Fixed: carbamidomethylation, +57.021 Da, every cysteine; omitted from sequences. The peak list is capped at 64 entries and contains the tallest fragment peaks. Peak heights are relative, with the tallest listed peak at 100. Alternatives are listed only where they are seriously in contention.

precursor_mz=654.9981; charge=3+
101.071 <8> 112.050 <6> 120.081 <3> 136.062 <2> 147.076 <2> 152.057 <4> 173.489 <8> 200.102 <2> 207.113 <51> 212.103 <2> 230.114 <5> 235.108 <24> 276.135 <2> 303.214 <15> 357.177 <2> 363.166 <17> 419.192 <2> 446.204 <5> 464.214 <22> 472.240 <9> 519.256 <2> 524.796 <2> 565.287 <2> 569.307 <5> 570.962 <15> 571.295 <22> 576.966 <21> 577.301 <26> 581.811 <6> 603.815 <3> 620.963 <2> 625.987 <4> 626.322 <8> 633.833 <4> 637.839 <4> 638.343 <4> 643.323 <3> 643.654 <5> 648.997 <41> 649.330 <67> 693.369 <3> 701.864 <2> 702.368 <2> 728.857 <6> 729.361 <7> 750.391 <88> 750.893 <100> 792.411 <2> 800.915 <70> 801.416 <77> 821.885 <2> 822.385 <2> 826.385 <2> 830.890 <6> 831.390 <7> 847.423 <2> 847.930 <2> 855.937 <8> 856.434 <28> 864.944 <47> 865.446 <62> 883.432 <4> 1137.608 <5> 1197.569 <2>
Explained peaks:
- 750.893: y12++ isotope
- 750.391: y12++
- 801.416: y13++ isotope
- 800.915: y13++
- 649.330: precursor-H2O+++ isotope
- 865.446: y14++ isotope
- 207.113: a2
- 864.944: y14++
- 648.997: precursor-H2O+++
- 856.434: y14-NH3++
- 577.301: y14+++ isotope
- 235.108: b2
- 464.214: b4
- 576.966: y14+++
- 363.166: b3
- 303.214: y2
- 855.937: y14-H2O++
- 101.071: immonium Q
- 626.322: y15+++ isotope
- 831.390: b14++ isotope
- 830.890: b14++
- 230.114: QT internal
- 569.307: y9++
- 1137.608: y9
- 446.204: b4-H2O
- 638.343: y10++ isotope
- 625.987: y15+++
- 637.839: y10++
- 120.081: immonium F
- 693.369: y5
- 822.385: b14-NH3++
- 826.385: b7
- 212.103: QT-H2O internal
- 702.368: y11++ isotope
- 701.864: y11++
- 519.256: FQDK internal
- 276.135: FQ internal
- 821.885: b14-H2O++
Sequence: SFQTPQHPSFLFQDKR, probability 99%
Chemical formula: C90H131N25O25 | Precursor error: -1.2 ppm | Species: Homo sapiens | Observed mass: 1961.972 Da | Stretches of unproven order: P8-L11, F12-D14, K15-R16

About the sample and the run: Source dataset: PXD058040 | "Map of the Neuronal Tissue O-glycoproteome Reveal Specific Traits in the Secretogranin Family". Species of origin: Homo sapiens. The study maps GalNAc-type O-glycosylation and glycosaminoglycan (GAG) attachment sites on neuronal proteins. These runs analyse GAG-glycopeptides from the secretome of wild-type SH-SY5Y neuroblastoma cells, used to identify GAG attachment sites, for example on Chromogranin A. Recorded for this sample: strain: SH-SY5Y; material: conditioned culture medium (secretome); genotype: wild type; medium: serum-free RPMI. Protein cleavage by trypsin. Instrument: Orbitrap Fusion, HCD.